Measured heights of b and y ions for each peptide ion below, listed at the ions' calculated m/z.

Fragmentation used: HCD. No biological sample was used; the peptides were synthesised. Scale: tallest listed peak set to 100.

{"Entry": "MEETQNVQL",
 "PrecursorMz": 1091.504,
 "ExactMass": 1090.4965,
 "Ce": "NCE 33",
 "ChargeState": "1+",
 "peak_list": [[260.160, 22.0, "y2"], [261.090, 100.0, "b2"], [390.133, 76.0, "b3"], [491.181, 41.0, "b4"], [619.239, 29.0, "b5"], [733.282, 31.0, "b6"], [832.351, 37.0, "b7"]]}

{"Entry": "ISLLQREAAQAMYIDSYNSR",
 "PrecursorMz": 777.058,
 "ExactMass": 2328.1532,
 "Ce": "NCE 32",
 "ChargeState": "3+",
 "peak_list": [[175.119, 10.5, "y1"], [201.123, 14.0, "b2"], [262.151, 3.5, "y2"], [314.207, 7.0, "b3"], [376.194, 7.0, "y3"], [427.292, 1.8, "b4"], [456.269, 3.5, "b8++"], [491.788, 8.8, "b9++"], [539.257, 12.3, "y4"], [555.817, 28.1, "b10++"], [591.336, 38.6, "b11++"], [626.289, 64.9, "y5"], [711.451, 1.8, "b6"], [741.316, 100.0, "y6"], [840.494, 5.3, "b7"], [854.400, 73.7, "y7"], [911.531, 14.0, "b8"], [951.942, 3.5, "y16++"], [982.568, 26.3, "b9"], [1008.484, 12.3, "y17++"], [1017.464, 75.4, "y8"], [1065.026, 12.3, "y18++"], [1108.542, 12.3, "y19++"], [1110.627, 10.5, "b10"], [1148.504, 28.1, "y9"], [1181.664, 19.3, "b11"], [1219.541, 17.5, "y10"], [1312.704, 15.8, "b12"]]}

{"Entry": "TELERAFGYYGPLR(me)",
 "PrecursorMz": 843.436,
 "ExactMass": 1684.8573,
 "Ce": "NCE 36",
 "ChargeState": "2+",
 "peak_list": [[189.135, 93.0, "y1"], [231.098, 70.0, "b2"], [302.219, 11.0, "y2"], [344.182, 12.0, "b3"], [456.293, 8.0, "y4"], [607.327, 47.0, "y10++"], [619.356, 12.0, "y5"], [629.325, 24.0, "b5"], [728.391, 90.0, "y12++"], [839.441, 51.0, "y7"], [986.509, 55.0, "y8"], [1057.547, 100.0, "y9"], [1067.516, 33.0, "b9"], [1287.600, 70.0, "b11"], [1497.737, 12.0, "b13"]]}

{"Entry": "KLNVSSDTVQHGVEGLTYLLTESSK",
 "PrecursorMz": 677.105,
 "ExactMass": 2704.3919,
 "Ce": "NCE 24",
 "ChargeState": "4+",
 "peak_list": [[147.113, 2.0, "y1"], [234.145, 4.0, "y2"], [276.137, 2.0, "y5++"], [321.177, 8.0, "y3"], [332.679, 6.0, "y6++"], [389.221, 8.0, "y7++"], [450.219, 13.0, "y4"], [470.753, 9.0, "y8++"], [517.930, 2.0, "b15+++"], [521.277, 5.0, "y9++"], [551.267, 65.0, "y5"], [589.307, 15.0, "b17+++"], [633.826, 2.0, "b12++"], [664.351, 100.0, "y6"], [681.357, 3.0, "b19+++"], [683.360, 7.0, "b13++"], [719.051, 2.0, "b20+++"], [744.389, 1.0, "b7"], [747.881, 9.0, "b14++"], [748.896, 2.0, "y14++"], [752.734, 3.0, "b21+++"], [776.392, 33.0, "b15++"], [777.435, 37.0, "y7"], [832.934, 44.0, "b16++"], [845.436, 1.0, "b8"], [883.458, 58.0, "b17++"], [940.499, 19.0, "y8"], [964.989, 53.0, "b18++"], [1021.531, 23.0, "b19++"], [1041.546, 6.0, "y9"], [1078.073, 1.0, "b20++"]]}